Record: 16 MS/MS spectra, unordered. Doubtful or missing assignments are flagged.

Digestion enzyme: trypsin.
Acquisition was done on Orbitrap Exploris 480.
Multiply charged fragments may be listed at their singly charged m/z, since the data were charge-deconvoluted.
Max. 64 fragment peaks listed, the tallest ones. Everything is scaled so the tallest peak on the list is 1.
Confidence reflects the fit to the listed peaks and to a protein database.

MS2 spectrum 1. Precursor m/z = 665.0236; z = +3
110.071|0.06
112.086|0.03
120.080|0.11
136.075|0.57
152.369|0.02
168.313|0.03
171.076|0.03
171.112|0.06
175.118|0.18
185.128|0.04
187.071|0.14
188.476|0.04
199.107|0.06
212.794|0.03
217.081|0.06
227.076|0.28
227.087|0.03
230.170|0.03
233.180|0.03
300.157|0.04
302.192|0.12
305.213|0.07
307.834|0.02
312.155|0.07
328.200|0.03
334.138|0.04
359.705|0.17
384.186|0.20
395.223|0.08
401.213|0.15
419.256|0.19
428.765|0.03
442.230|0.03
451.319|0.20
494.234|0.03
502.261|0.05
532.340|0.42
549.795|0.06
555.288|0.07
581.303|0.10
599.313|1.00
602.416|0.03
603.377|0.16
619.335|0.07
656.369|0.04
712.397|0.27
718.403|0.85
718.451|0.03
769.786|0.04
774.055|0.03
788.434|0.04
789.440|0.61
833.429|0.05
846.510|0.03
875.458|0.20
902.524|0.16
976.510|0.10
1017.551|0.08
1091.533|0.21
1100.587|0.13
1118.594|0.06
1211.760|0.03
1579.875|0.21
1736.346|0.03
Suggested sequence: [TMTpro]-NLADALDTYIPTPER (very strong, 99%)
Modifications: a TMTpro tag on the N-terminus; Neutral mass: 1992.049 Da
Annotated peaks: 599.31 (y(5)) | 718.40 (b(4)) | 789.44 (b(5)) | 136.08 (imm(Y)) | 532.34 (b(2)) | 712.40 (y(6)) | 1091.53 (y(9)) | 384.19 (y(3)-NH3) | 875.46 (y(7)) | 419.26 (b(1)) | 175.12 (y(1)) | 603.38 (b(3)) | 902.52 (b(6)) | 401.21 (y(3)) | 187.07 (int(AD)) | 1100.59 (b(8)-H2O) | 581.30 (y(5)-H2O) | 976.51 (y(8)) | 1017.55 (b(7)) | 305.21 (intact tag) | 171.11 (int(PT-CO)) | 217.08 (int(DT)) | 199.11 (int(PT)) | 1118.59 (b(8)) | 502.26 (y(4)) | 185.13 (int(LA)) | 300.16 (y(5) 2+) | 112.09 (imm(R-NH3))

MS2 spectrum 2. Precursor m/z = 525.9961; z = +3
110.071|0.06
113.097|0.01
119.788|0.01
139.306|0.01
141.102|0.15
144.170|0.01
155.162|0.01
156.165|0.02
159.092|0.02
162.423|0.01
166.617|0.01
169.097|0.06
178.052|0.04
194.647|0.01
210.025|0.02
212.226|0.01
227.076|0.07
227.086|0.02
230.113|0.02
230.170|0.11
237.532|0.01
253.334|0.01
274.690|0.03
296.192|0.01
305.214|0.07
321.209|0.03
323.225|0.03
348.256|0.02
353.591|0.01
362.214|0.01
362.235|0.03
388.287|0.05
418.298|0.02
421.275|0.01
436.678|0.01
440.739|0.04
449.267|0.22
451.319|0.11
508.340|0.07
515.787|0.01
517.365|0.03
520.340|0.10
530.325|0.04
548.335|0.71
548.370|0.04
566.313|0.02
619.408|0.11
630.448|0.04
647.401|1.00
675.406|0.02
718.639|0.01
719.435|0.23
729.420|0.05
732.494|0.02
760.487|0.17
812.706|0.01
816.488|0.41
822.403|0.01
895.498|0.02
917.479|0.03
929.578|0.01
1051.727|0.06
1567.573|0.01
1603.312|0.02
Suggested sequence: [TMTpro]-GSVVLPAGT[Dehydrated]GK[TMTpro] (strong, 90%)
Modifications: a TMTpro tag on the N-terminus, dehydration on T9 and a TMTpro tag on K11; Neutral mass: 1574.966 Da
Annotated peaks: 647.40 (b(4)) | 548.34 (b(3)) | 816.49 (y(6)) | 719.44 (y(5)) | 449.27 (b(2)) | 760.49 (b(5)) | 141.10 (int(PA-CO)) | 451.32 (y(1)) | 619.41 (a(4)) | 520.34 (a(3)) | 508.34 (y(2)) | 305.21 (intact tag) | 169.10 (int(PA)) | 530.33 (b(3)-H2O) | 362.24 (b(1)) | 732.49 (a(5)) | 929.58 (y(7)) | 421.28 (a(2)) | 296.19 (y(3) 2+)

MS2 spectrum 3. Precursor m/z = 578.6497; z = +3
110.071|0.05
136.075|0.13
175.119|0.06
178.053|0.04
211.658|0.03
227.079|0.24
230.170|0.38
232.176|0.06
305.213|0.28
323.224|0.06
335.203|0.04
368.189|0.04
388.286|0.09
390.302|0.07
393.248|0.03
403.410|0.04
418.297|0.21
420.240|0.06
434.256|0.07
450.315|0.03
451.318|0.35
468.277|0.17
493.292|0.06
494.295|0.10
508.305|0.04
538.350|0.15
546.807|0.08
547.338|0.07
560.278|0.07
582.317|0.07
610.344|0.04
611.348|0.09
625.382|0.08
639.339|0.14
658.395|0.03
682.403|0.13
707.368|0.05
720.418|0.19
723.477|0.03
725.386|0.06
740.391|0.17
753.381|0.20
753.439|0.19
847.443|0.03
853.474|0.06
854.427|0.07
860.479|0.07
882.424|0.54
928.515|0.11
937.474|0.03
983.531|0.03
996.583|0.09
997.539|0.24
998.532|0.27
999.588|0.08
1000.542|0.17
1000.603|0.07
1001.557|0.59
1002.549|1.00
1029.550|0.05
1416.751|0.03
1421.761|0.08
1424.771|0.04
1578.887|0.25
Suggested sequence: [TMTpro]-YNGNEVAGSSK[TMTpro] (very strong, 99%)
Modifications: a TMTpro tag on the N-terminus and a TMTpro tag on K11; Neutral mass: 1732.927 Da
Annotated peaks: 882.42 (b(5)) | 451.32 (y(1)) | 305.21 (intact tag) | 753.38 (b(4)) | 753.44 (y(5)) | 468.28 (b(1)) | 538.35 (y(2)) | 639.34 (b(3)) | 136.08 (imm(Y)) | 682.40 (y(4)) | 611.35 (a(3)) | 625.38 (y(3)) | 582.32 (b(2)) | 854.43 (a(5)) | 725.39 (a(4))

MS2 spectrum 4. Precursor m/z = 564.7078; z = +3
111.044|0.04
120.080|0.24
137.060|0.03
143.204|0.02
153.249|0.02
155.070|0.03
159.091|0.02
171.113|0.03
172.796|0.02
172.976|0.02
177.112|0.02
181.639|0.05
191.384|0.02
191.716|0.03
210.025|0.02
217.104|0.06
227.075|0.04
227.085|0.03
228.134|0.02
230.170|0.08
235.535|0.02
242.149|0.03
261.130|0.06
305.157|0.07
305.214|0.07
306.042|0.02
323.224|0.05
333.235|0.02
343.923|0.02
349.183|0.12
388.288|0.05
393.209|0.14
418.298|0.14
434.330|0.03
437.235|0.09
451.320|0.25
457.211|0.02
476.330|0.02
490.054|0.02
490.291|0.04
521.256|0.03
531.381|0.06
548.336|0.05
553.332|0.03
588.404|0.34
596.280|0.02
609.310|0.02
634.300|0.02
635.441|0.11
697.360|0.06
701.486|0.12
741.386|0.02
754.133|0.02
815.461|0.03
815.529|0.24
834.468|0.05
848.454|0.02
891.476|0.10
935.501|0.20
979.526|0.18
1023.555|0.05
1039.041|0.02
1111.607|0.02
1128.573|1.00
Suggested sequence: [TMTpro]-LIGLNLQAIK[TMTpro] with an M+1 precursor (very strong, 99%)
Modifications: a TMTpro tag on the N-terminus and a TMTpro tag on K10; Neutral mass: 1691.102 Da (M+1 peak)
Annotated peaks: 588.40 (b(3)) | 451.32 (y(1)) | 815.53 (b(5)) | 418.30 (b(1)) | 701.49 (b(4)) | 635.44 (y(3)) | 305.21 (intact tag) | 531.38 (b(2))

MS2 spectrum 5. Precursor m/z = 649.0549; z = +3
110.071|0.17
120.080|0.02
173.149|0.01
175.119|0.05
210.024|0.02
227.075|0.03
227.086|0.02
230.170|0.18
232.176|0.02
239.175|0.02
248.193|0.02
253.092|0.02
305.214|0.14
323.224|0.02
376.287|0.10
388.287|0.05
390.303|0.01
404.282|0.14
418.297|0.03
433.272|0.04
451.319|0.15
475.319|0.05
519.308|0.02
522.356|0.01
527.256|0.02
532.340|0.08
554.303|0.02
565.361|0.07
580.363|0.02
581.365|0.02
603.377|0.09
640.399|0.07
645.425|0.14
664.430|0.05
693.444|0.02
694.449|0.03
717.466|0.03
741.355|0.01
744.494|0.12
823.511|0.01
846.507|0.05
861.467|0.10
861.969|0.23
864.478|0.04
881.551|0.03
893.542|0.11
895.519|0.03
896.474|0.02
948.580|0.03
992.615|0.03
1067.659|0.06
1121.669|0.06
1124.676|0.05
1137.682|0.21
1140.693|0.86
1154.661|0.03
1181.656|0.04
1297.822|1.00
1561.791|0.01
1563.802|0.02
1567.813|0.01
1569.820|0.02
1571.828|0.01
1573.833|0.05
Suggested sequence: [TMTpro]-QVLVHDGQVVNK[TMTpro] with an M+1 precursor (very strong, 99%)
Modifications: a TMTpro tag on the N-terminus and a TMTpro tag on K12; Neutral mass: 1944.143 Da (M+1 peak)
Annotated peaks: 110.07 (imm(H)) | 451.32 (y(1)) | 305.21 (intact tag) | 645.43 (b(3)) | 744.49 (b(4)) | 532.34 (b(2)) | 565.36 (y(2)) | 664.43 (y(3)) | 433.27 (b(1)) | 1181.66 (b(8)) | 881.55 (b(5)) | 948.58 (y(6))

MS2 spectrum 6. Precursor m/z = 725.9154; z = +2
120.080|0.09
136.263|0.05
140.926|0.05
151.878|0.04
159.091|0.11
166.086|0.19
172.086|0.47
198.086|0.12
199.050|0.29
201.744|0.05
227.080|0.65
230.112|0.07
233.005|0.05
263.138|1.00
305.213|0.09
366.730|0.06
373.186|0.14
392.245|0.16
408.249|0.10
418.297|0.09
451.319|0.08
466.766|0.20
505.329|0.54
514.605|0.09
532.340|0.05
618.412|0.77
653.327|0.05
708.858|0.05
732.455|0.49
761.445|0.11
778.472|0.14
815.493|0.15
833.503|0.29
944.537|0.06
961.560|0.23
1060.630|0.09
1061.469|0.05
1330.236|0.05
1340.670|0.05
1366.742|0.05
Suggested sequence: [TMTpro]-SLINTQVQPF (very strong, 99%)
Modifications: a TMTpro tag on the N-terminus; Neutral mass: 1449.816 Da
Annotated peaks: 263.14 (y(2)) | 618.41 (b(3)) | 505.33 (b(2)) | 732.46 (b(4)) | 833.50 (b(5)) | 961.56 (b(6)) | 166.09 (y(1)) | 392.25 (b(1)) | 815.49 (b(5)-H2O) | 373.19 (y(3)-H2O) | 120.08 (imm(F)) | 305.21 (intact tag) | 1060.63 (b(7)) | 230.11 (int(TQ)) | 944.54 (b(6)-NH3)

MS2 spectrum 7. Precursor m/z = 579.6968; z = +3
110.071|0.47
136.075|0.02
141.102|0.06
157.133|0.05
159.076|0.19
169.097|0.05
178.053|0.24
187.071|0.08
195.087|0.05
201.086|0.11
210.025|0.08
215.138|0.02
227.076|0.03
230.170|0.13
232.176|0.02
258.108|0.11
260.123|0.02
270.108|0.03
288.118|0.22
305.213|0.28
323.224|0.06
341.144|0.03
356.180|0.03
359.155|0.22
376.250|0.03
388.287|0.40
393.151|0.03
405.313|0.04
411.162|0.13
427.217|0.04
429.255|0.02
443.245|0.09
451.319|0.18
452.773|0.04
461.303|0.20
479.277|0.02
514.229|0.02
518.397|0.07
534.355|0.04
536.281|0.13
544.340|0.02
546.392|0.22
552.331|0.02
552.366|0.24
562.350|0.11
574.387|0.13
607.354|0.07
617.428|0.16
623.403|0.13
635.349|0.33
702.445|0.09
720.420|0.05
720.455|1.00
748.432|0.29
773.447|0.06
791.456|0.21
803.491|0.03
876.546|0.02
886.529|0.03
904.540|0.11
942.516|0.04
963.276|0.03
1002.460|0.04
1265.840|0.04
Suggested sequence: TGEAIK[TMTpro]IPATK[TMTpro] (very strong, 99%)
Modifications: a TMTpro tag on K6 and a TMTpro tag on K11; Neutral mass: 1736.069 Da
Annotated peaks: 720.46 (y(4)) | 305.21 (intact tag) | 552.37 (y(2)) | 359.16 (b(4)) | 288.12 (b(3)) | 159.08 (b(2)) | 451.32 (y(1)) | 617.43 (int(AIK[TMTpro])) | 623.40 (y(3)) | 904.54 (b(6)) | 258.11 (int(GEA)) | 702.45 (y(4)-H2O) | 1265.84 (y(6)) | 534.36 (y(2)-H2O) | 452.77 (b(6) 2+) | 341.14 (b(4)-H2O) | 270.11 (b(3)-H2O) | 886.53 (b(6)-H2O) | 876.55 (a(6)) | 260.12 (a(3))

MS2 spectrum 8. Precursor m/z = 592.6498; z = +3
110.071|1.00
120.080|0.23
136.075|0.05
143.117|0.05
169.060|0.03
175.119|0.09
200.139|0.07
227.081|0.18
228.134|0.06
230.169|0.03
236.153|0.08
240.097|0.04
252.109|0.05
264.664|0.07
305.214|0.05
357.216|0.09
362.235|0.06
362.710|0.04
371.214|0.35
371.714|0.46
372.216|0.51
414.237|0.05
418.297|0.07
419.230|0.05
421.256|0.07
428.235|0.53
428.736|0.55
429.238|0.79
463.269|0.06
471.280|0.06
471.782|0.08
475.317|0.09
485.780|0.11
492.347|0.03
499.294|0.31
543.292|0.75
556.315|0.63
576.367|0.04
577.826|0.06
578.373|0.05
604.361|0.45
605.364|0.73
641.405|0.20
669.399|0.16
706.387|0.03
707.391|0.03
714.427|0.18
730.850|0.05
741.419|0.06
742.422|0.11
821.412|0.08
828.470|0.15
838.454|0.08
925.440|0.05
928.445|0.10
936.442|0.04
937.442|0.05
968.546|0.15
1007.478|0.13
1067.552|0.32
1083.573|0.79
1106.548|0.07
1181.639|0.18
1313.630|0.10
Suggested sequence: [TMTpro]-GHGLVADDAVDFVR with an M+1 precursor (very strong, 99%)
Modifications: a TMTpro tag on the N-terminus; Neutral mass: 1774.928 Da (M+1 peak)
Annotated peaks: 110.07 (imm(H)) | 556.32 (b(3)) | 499.29 (b(2)) | 120.08 (imm(F)) | 641.41 (a(4)) | 669.40 (b(4)) | 1007.48 (y(9)) | 175.12 (y(1)) | 821.41 (y(7)) | 1106.55 (y(10)) | 421.26 (y(3)) | 362.24 (b(1)) | 305.21 (intact tag) | 937.44 (y(8) isotope) | 936.44 (y(8)) | 707.39 (y(6) isotope) | 706.39 (y(6))

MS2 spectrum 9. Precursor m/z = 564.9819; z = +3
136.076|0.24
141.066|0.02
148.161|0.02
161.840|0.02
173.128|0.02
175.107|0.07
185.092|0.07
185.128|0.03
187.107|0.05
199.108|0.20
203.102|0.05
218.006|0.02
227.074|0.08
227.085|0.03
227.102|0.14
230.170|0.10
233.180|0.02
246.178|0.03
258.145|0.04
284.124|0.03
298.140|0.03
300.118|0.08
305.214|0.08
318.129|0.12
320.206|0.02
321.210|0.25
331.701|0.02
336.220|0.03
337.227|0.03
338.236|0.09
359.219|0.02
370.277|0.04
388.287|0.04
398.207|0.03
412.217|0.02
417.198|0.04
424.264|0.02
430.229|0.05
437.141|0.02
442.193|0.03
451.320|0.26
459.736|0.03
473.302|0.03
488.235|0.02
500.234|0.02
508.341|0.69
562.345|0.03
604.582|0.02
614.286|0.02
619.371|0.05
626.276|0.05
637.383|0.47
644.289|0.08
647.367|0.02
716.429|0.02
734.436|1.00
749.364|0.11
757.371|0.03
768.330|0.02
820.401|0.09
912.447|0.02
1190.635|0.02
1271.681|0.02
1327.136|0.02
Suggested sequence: TTDVTGSIALPEGK[TMTpro] (very strong, 99%)
Modifications: a TMTpro tag on K14; Neutral mass: 1691.924 Da
Annotated peaks: 734.44 (y(4)) | 508.34 (y(2)) | 637.38 (y(3)) | 451.32 (y(1)) | 199.11 (int(PE-CO)) | 227.10 (int(PE)) | 318.13 (b(3)) | 644.29 (b(7)-H2O) | 305.21 (intact tag) | 300.12 (b(3)-H2O) | 175.11 (a(2)) | 185.09 (b(2)-H2O) | 619.37 (y(3)-H2O) | 203.10 (b(2)) | 258.15 (int(VTG)) | 417.20 (b(4)) | 284.12 (int(PEG)) | 185.13 (int(IA)) | 757.37 (b(8)-H2O) | 424.26 (y(5) 2+) | 716.43 (y(4)-H2O) | 500.23 (b(5)-H2O)

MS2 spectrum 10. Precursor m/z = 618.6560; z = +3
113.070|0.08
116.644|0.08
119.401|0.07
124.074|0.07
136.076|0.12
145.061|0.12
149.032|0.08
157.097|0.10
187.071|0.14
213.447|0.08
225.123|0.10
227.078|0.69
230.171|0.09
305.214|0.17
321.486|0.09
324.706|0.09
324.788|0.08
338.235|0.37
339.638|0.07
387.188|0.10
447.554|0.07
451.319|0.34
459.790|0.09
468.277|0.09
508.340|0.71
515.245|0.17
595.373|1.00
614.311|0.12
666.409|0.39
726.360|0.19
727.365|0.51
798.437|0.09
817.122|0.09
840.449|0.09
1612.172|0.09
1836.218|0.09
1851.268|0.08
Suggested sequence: [TMTpro]-M[Oxidation]GC[Carbamidomethyl]FNVTGASGK[TMTpro] with an M+1 precursor (moderate, 70%)
Neutral mass: 1852.946 Da (M+1 peak)
Annotated peaks: 595.37 (y(3)) | 508.34 (y(2)) | 666.41 (y(4)) | 451.32 (y(1)) | 305.21 (intact tag) | 324.71 (y(4)-H2O 2+)

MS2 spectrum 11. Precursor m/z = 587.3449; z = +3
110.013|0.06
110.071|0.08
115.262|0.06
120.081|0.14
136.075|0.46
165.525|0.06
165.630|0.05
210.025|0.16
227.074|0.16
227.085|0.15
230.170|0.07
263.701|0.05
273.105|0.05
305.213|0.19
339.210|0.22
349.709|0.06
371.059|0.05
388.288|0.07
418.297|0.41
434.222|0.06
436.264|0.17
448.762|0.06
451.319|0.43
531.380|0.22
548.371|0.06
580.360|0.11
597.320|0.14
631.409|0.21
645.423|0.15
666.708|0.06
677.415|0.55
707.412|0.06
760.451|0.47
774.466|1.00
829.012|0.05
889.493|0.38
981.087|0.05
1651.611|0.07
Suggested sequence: [TMTpro]-LINDEPPPEK[TMTpro] (strong, 90%)
Modifications: a TMTpro tag on the N-terminus and a TMTpro tag on K10; Neutral mass: 1759.013 Da
Annotated peaks: 774.47 (y(4)) | 677.42 (y(3)) | 760.45 (b(4)) | 451.32 (y(1)) | 418.30 (b(1)) | 889.49 (b(5)) | 339.21 (y(3) 2+) | 531.38 (b(2)) | 305.21 (intact tag) | 436.26 (y(5) 2+) | 645.42 (b(3)) | 580.36 (y(2))

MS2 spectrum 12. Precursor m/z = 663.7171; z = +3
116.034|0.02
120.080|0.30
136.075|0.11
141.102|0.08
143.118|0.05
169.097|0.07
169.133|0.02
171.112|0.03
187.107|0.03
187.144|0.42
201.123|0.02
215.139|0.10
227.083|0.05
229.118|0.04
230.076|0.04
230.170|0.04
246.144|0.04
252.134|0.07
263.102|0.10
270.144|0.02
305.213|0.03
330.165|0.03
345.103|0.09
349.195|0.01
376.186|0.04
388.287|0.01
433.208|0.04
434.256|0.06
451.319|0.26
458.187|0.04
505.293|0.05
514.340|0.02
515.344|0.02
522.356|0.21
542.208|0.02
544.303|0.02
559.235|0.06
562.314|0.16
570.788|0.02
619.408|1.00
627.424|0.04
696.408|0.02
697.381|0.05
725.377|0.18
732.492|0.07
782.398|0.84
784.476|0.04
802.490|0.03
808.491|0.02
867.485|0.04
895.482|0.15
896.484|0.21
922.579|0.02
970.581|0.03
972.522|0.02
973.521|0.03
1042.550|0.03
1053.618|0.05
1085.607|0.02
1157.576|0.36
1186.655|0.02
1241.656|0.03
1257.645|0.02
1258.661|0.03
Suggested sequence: [TMTpro]-EAGYGLFDVLPAK[TMTpro] with an M+1 precursor (very strong, 99%)
Modifications: a TMTpro tag on the N-terminus and a TMTpro tag on K13; Neutral mass: 1988.129 Da (M+1 peak)
Annotated peaks: 619.41 (y(3)) | 782.40 (b(5)) | 1157.58 (b(8)) | 120.08 (imm(F)) | 451.32 (y(1)) | 522.36 (y(2)) | 896.48 (b(6) isotope) | 725.38 (b(4)) | 562.31 (b(3)) | 895.48 (b(6)) | 136.08 (imm(Y)) | 263.10 (int(FD)) | 141.10 (int(PA-CO)) | 732.49 (y(4)) | 169.10 (int(PA)) | 434.26 (b(1)) | 697.38 (a(4)) | 505.29 (b(2)) | 143.12 (int(GL-CO)) | 867.49 (a(6)) | 376.19 (int(LFD)) | 433.21 (int(GLFD)) | 1042.55 (b(7)) | 171.11 (int(GL)) | 305.21 (intact tag) | 544.30 (b(3)-H2O)

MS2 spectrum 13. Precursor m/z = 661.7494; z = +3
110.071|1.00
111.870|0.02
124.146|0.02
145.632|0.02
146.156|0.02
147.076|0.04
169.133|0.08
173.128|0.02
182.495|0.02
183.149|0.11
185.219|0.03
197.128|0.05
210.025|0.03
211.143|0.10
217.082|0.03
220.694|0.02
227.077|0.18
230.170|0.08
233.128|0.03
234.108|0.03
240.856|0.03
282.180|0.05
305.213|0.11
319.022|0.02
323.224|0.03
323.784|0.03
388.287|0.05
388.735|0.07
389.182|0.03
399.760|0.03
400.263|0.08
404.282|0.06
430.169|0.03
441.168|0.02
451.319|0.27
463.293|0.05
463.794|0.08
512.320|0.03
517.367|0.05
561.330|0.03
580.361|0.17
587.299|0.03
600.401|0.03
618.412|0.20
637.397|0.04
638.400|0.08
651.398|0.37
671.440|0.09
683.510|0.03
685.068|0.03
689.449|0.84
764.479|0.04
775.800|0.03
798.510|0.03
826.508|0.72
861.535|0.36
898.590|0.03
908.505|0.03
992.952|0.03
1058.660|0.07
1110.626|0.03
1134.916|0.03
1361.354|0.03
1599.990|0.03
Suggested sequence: [TMTpro]-VLTAHVPVPLAEK[TMTpro] with an M+1 precursor (very strong, 99%)
Modifications: a TMTpro tag on the N-terminus and a TMTpro tag on K13; Neutral mass: 1982.226 Da (M+1 peak)
Annotated peaks: 110.07 (imm(H)) | 689.45 (b(4)) | 826.51 (b(5)) | 651.40 (y(3)) | 861.54 (y(5)) | 451.32 (y(1)) | 618.41 (b(3)) | 580.36 (y(2)) | 183.15 (int(PL-CO)) | 305.21 (intact tag) | 211.14 (int(PL)) | 671.44 (b(4)-H2O) | 169.13 (int(VP-CO)) | 463.79 (b(6) 2+ isotope) | 404.28 (b(1)) | 197.13 (int(VP)) | 463.29 (b(6) 2+) | 517.37 (b(2)) | 282.18 (int(PLA)) | 764.48 (y(4)) | 600.40 (b(3)-H2O) | 798.51 (a(5))

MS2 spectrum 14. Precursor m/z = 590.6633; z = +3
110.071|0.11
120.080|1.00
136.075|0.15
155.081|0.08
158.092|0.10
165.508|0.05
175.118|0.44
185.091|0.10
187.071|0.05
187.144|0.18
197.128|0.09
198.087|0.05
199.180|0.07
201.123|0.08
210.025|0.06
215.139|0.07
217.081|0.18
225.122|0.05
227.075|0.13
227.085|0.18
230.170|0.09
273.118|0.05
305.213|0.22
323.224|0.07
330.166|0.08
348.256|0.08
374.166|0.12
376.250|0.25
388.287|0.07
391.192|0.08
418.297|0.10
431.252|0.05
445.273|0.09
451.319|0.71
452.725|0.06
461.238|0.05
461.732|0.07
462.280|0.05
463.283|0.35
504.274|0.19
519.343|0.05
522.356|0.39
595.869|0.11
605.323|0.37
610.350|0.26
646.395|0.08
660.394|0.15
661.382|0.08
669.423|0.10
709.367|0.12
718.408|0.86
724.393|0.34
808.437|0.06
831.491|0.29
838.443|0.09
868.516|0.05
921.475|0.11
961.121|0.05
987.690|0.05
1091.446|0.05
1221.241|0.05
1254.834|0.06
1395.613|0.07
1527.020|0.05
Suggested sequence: [TMTpro]-ASFNNTIITITDR (very strong, 99%)
Modifications: a TMTpro tag on the N-terminus; Neutral mass: 1768.968 Da
Annotated peaks: 120.08 (imm(F)) | 718.41 (y(6)) | 175.12 (y(1)) | 605.32 (y(5)) | 463.28 (b(2)) | 724.39 (b(4)) | 831.49 (y(7)) | 610.35 (b(3)) | 376.25 (b(1)) | 305.21 (intact tag) | 504.27 (y(4)) | 187.14 (int(TI-CO)) | 217.08 (int(TD)) | 374.17 (y(3)-NH3) | 921.48 (b(6)-H2O) | 158.09 (y(1)-NH3) | 445.27 (b(2)-H2O) | 197.13 (int(TI-H2O)) | 838.44 (b(5)) | 391.19 (y(3)) | 348.26 (a(1)) | 330.17 (int(ITD)) | 215.14 (int(TI)) | 273.12 (y(2)-NH3)

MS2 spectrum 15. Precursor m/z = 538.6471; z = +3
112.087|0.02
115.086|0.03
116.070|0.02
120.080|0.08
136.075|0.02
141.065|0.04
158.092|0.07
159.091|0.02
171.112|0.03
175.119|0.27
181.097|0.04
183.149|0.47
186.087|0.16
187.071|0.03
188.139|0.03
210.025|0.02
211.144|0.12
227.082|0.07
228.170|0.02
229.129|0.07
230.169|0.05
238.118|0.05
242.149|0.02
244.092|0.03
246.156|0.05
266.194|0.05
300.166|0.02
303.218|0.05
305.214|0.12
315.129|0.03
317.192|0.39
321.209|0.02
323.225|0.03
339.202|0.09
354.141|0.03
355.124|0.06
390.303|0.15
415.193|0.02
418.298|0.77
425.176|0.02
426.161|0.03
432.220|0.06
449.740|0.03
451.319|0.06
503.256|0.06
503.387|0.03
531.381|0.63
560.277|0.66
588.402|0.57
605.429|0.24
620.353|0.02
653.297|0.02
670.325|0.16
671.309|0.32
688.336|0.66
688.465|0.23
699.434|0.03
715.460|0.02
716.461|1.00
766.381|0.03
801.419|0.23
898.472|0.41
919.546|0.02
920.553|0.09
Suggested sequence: [TMTpro]-LLGQPLQGADAAR (very strong, 99%)
Modifications: a TMTpro tag on the N-terminus; Neutral mass: 1612.919 Da
Annotated peaks: 716.46 (b(4)) | 418.30 (b(1)) | 560.28 (y(6)) | 688.34 (y(7)) | 531.38 (b(2)) | 588.40 (b(3)) | 183.15 (int(PL-CO)) | 898.47 (y(9)) | 317.19 (y(3)) | 671.31 (y(7)-NH3) | 175.12 (y(1)) | 688.47 (a(4)) | 801.42 (y(8)) | 186.09 (int(GQ)) | 670.33 (y(7)-H2O) | 390.30 (a(1)) | 305.21 (intact tag) | 211.14 (int(PL)) | 339.20 (int(QPL)) | 158.09 (y(1)-NH3) | 229.13 (y(2)-NH3) | 432.22 (y(4)) | 503.26 (y(5)) | 246.16 (y(2)) | 503.39 (a(2)) | 244.09 (int(GAD)) | 171.11 (int(LG)) | 315.13 (int(GADA)) | 187.07 (int(AD)) | 449.74 (y(9) 2+) | 699.43 (b(4)-NH3) | 300.17 (y(3)-NH3) | 242.15 (int(LQ)) | 415.19 (y(4)-NH3) | 112.09 (imm(R-NH3))

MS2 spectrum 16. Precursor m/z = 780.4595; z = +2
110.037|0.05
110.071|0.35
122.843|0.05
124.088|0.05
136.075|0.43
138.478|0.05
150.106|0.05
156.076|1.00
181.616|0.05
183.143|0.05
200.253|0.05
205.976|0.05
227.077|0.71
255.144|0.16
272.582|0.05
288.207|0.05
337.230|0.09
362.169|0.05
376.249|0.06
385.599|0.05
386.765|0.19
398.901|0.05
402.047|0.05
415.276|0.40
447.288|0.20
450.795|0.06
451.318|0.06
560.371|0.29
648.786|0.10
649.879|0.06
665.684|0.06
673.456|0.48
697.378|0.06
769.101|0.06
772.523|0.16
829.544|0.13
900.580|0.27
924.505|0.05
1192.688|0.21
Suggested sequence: [TMTpro]-AALLVGAYELVH (very strong, 99%)
Modifications: a TMTpro tag on the N-terminus; Neutral mass: 1558.904 Da
Annotated peaks: 156.08 (y(1)) | 673.46 (b(4)) | 136.08 (imm(Y)) | 110.07 (imm(H)) | 560.37 (b(3)) | 900.58 (b(7)) | 1192.69 (b(9)) | 447.29 (b(2)) | 772.52 (b(5)) | 255.14 (y(2)) | 829.54 (b(6)) | 376.25 (b(1))